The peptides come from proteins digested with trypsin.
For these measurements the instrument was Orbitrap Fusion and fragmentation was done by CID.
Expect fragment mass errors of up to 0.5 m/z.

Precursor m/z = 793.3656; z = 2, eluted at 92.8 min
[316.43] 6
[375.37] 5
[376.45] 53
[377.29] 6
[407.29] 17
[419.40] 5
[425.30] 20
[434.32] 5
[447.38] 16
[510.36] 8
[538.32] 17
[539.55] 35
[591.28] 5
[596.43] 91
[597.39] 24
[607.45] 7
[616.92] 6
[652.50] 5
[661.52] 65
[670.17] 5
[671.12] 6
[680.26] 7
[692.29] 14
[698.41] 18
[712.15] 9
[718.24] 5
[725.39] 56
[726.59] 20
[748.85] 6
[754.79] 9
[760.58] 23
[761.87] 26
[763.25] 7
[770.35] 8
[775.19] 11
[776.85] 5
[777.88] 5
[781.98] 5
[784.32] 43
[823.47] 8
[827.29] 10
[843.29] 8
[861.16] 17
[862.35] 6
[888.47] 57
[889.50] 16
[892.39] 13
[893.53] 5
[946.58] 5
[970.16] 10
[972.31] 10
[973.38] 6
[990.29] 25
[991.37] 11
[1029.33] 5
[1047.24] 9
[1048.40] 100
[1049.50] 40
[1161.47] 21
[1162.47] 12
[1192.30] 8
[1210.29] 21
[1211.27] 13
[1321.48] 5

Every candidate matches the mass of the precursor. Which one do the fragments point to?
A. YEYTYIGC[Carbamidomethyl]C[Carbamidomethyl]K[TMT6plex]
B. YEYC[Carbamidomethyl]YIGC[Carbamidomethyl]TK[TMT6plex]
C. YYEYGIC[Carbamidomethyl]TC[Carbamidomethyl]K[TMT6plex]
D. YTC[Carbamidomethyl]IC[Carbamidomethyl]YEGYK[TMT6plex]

Chosen: D (YTC[Carbamidomethyl]IC[Carbamidomethyl]YEGYK[TMT6plex]).

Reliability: confident, 99%
Annotation: y1 376.45, y1 iso1 377.29, b3-H2O 407.29, b3 425.30, a4 510.36, b4 538.32, y2 539.55, y3 596.43, y3 iso1 597.39, y8(2+) 661.52, b5-H2O 680.26, b5 698.41, y9(2+) 712.15, y4 725.39, p-H2O(2+) 784.32, b6-H2O 843.29, b6 861.16, b6 iso1 862.35, y5 888.47, y5 iso1 889.50, b7-H2O 972.31, b7-H2O iso1 973.38, b7 990.29, b7 iso1 991.37, b8-H2O 1029.33, b8 1047.24, y6 1048.40, y6 iso1 1049.50, y7 1161.47, y7 iso1 1162.47, b9 1210.29, b9 iso1 1211.27, y8 1321.48